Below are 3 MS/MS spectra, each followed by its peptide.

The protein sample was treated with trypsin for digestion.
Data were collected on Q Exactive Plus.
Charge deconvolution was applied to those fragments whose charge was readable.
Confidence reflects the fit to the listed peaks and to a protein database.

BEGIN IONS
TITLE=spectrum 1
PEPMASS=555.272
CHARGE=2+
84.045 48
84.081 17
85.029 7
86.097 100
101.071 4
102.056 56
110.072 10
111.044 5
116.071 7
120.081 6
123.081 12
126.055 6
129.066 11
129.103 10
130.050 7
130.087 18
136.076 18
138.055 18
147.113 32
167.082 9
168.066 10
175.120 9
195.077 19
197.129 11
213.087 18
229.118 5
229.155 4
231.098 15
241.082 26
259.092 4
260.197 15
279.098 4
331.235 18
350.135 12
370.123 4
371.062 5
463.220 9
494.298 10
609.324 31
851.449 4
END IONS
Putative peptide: EEEIDYAIK (99%)
Modified residues: none; Theoretical neutral mass: 1108.5288 Da
Interpreted peaks: 147.113 (y1) | 260.197 (y2) | 331.235 (y3) | 494.298 (y4) | 609.324 (y5) | 851.449 (y7) | 259.092 (b2) | 129.103 (y1-H2O) | 130.087 (y1-NH3) | 241.082 (b2-H2O) | 370.123 (b3-H2O) | 102.056 (a1) | 231.098 (a2) | 229.118 (internal-ID) | 279.098 (internal-DY) | 350.135 (internal-DYA) | 463.220 (internal-IDYA) | 84.045 (Imm-E-H2O) | 84.081 (Imm-K-NH3) | 86.097 (Imm-L/I) | 136.076 (Imm-Y)

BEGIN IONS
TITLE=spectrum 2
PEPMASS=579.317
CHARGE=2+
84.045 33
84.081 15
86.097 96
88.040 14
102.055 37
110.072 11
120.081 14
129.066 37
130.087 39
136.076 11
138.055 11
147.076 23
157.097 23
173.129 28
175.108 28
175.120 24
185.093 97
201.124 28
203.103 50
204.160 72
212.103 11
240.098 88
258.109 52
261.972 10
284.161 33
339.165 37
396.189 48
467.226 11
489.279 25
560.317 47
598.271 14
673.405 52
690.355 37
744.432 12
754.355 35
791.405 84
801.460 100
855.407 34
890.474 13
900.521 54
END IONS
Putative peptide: EQVGAIASNIR (99%)
Modified residues: none; Theoretical neutral mass: 1156.6200 Da
Interpreted peaks: 175.120 (y1) | 489.279 (y4) | 560.317 (y5) | 673.405 (y6) | 744.432 (y7) | 801.460 (y8) | 900.521 (y9) | 258.109 (b2) | 240.098 (b2-H2O) | 339.165 (b3-H2O) | 396.189 (b4-H2O) | 467.226 (b5-H2O) | 102.055 (a1) | 129.066 (internal-GA) | 157.097 (internal-VG) | 84.045 (Imm-E-H2O) | 86.097 (Imm-L/I)

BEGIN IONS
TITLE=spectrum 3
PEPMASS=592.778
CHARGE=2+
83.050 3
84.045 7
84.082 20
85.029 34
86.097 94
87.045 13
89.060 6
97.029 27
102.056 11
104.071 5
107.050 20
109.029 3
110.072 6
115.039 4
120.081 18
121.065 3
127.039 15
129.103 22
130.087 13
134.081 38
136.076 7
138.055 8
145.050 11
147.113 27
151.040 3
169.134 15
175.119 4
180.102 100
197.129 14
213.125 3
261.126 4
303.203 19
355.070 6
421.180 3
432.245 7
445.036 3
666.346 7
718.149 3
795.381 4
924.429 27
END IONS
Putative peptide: LM(+15.99)EESFEGVK (99%)
Modified residues: oxidation on M2; Theoretical neutral mass: 1183.5431 Da
Interpreted peaks: 147.113 (y1) | 303.203 (y3) | 432.245 (y4) | 666.346 (y6) | 795.381 (y7) | 924.429 (y8) | 261.126 (b2) | 129.103 (y1-H2O) | 130.087 (y1-NH3) | 197.129 (b2-CH4SO) | 84.045 (Imm-E-H2O) | 84.082 (Imm-K-NH3) | 86.097 (Imm-L/I) | 102.056 (Imm-E) | 120.081 (Imm-F)